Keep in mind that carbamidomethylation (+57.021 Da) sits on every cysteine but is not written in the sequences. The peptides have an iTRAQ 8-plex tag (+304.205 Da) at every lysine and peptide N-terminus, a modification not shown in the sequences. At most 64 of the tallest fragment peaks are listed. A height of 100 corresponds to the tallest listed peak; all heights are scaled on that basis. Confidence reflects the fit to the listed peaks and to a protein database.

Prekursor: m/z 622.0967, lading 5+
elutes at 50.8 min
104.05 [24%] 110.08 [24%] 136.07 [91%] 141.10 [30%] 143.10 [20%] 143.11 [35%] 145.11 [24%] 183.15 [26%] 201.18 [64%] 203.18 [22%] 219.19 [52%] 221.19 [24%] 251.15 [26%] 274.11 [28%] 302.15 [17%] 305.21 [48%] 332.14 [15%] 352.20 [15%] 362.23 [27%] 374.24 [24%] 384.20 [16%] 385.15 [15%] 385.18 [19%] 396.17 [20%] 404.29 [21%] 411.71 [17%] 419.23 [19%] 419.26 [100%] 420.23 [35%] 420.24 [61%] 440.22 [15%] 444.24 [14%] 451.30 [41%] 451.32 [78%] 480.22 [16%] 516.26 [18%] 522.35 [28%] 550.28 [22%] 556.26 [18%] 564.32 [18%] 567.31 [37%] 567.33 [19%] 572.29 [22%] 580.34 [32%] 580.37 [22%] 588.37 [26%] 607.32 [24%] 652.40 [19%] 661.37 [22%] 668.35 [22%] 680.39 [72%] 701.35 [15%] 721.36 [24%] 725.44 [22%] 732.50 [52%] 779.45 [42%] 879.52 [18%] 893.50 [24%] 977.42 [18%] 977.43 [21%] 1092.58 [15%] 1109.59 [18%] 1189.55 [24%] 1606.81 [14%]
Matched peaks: b1 = 419.26; Imm-Y = 136.07; y1 = 451.32; intact tag = 305.21; Imm-M = 104.05; b4 = 721.36; b9-H2O = 1189.55; b3 = 607.32; y2 = 580.37; b2 = 550.28; b7-NH3 = 977.43; y5 = 879.52; y12-NH3 = 1606.81
Likeliest peptide: NMGNTGDVNLYAQMIDDAEGLEK
Estimated confidence: highly likely
Other contenders: none close
Formula: C117[13C]14H212N34[15N]2O46S2 | Precursor mass error: -23.7 ppm | Neutral mass: 3105.447 Da | Order not shown by the fragments: T5-A18, E19-L21

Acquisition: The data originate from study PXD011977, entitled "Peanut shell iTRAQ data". The sample analysed here came from Arachis hypogaea. Sample conditions: run type: fraction series; material: shell; extract: high-pH reversed-phase peptide fraction; itraq channels: mixed treatment conditions. The proteins underwent trypsin digestion. Spectra from TripleTOF 5600.